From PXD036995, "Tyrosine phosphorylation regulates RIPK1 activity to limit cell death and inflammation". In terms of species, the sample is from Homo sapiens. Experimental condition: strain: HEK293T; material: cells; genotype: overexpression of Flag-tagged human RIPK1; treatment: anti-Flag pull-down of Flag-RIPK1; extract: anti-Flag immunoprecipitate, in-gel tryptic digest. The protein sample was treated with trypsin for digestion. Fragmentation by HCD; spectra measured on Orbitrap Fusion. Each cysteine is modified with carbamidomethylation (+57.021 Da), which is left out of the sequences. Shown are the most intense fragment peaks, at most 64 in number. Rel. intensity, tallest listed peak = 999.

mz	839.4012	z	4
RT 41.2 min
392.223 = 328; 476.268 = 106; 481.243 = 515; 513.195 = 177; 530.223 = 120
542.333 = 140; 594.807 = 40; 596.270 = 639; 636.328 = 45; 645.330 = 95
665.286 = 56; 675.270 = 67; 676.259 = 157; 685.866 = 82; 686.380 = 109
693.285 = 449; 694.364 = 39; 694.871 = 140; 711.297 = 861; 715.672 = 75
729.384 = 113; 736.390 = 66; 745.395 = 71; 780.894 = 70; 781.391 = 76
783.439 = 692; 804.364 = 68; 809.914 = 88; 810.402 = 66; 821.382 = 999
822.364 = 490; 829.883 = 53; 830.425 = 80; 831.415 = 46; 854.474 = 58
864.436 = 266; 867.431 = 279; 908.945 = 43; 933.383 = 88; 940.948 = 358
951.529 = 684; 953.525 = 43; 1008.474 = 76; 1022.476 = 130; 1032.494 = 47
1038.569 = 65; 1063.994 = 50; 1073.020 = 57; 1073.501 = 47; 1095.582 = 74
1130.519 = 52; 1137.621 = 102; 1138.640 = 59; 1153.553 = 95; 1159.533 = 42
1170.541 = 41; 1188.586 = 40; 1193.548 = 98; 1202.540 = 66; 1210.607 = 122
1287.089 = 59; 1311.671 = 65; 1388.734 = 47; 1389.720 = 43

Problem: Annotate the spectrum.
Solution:
542.333: y5
686.380: y7 +GS
783.439: y8 +P
392.223: y8^2+
854.474: y9 +A
951.529: y10 +P
476.268: y10^2+
1038.569: y11 +S
1095.582: y12 +G
1210.607: y13 +N[Deamidated]
1311.671: y14 +T
864.436: b8
481.243: b9^2+ +P
594.807: b11^2+ +LN
645.330: b12^2+ +T
1388.734: b13 +V
694.871: b13^2+
745.395: b14^2+ +T
809.914: b15^2+ +E
867.431: b16^2+ +D
940.948: b17^2+ +M[Oxidation]
1022.476: b18^2+ +Y
715.672: b19^3+ +T
1130.519: b20^2+ +N[Deamidated]
1202.540: b22^2+ +GS
636.328: b12-H2O^2+
685.866: b13-H2O^2+
736.390: b14-H2O^2+
1063.994: b19-H2O^2+
1193.548: b22-H2O^2+

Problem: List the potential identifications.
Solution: SRPEAVSHPLNTVTEDM[Oxidation]YTN[Deamidated]GSPAPGSPAQVK
Probability correct: 90%
Other possibilities: -